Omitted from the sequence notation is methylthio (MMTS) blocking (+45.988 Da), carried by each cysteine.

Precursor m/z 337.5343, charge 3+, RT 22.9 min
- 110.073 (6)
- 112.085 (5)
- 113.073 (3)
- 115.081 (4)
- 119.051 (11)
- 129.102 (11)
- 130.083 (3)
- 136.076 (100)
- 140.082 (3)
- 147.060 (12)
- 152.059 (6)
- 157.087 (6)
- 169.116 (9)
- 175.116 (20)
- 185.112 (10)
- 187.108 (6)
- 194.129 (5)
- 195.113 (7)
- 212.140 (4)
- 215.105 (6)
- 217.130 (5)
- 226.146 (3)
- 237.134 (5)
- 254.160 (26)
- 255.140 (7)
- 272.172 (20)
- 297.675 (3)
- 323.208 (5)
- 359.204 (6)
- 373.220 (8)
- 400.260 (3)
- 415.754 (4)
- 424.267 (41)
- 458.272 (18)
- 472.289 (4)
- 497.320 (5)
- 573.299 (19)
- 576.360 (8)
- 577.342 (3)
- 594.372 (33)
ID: YPRPPKPR, probability 0.99
Modified residues: none
Precursor mass error: -1.0 ppm
Bond coverage: 5 of 7
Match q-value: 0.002
Measured neutral mass: 1009.581 Da
Peak assignments: Y immonium (136.076); y7++ (424.267); y5 (594.372); y2-H2O (254.160); y1 (175.116); y2 (272.172); internal PRPPK (576.360); internal PP (195.113); internal PPK (323.208); y4 (497.320); y7-NH3++ (415.754); y5-NH3 (577.342)

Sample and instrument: The sample is from Solanum tuberosum. Experimental condition: material: tuber tissue. The digesting enzyme was trypsin. Tandem mass spectra were obtained on Q Exactive.